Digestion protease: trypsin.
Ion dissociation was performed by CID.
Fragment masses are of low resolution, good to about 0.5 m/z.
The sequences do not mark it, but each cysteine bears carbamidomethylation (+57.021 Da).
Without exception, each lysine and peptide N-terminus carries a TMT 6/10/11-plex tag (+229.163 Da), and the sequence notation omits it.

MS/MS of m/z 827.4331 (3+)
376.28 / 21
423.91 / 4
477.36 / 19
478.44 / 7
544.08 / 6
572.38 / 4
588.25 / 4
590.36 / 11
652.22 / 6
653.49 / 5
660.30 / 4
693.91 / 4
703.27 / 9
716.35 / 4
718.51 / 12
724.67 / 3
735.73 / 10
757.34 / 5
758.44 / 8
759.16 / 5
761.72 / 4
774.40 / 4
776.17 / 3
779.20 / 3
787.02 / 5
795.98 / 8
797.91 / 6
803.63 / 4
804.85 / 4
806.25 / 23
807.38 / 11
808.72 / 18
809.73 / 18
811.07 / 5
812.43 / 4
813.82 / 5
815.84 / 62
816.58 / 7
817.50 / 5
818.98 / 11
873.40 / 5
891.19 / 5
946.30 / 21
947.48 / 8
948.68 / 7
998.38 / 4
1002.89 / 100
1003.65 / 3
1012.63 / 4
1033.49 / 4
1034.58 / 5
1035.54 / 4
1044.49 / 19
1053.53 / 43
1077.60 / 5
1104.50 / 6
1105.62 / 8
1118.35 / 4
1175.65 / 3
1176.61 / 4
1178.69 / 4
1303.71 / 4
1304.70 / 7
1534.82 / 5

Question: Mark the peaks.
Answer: 376.28 y1 | 423.91 y5++ | 477.36 y2 | 478.44 y2 13C | 572.38 y3-H2O | 588.25 b10++ | 590.36 y3 | 653.49 y9++ | 660.30 b4 | 693.91 b12-H2O++ | 703.27 b12++ | 718.51 y4 | 758.44 b13-H2O++ | 946.30 b16++ | 1002.89 b17++ | 1033.49 b8 | 1044.49 b18-H2O++ or b18-NH3++ | 1104.50 b9 | 1175.65 b10 | 1303.71 b11

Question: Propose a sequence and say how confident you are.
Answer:
1. EEATGSQTAAQTETQQLTK 0.99

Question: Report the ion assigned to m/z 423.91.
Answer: The signal at m/z 423.91 is annotated y5++: the last 5 residues (QQLTK), charge 2+.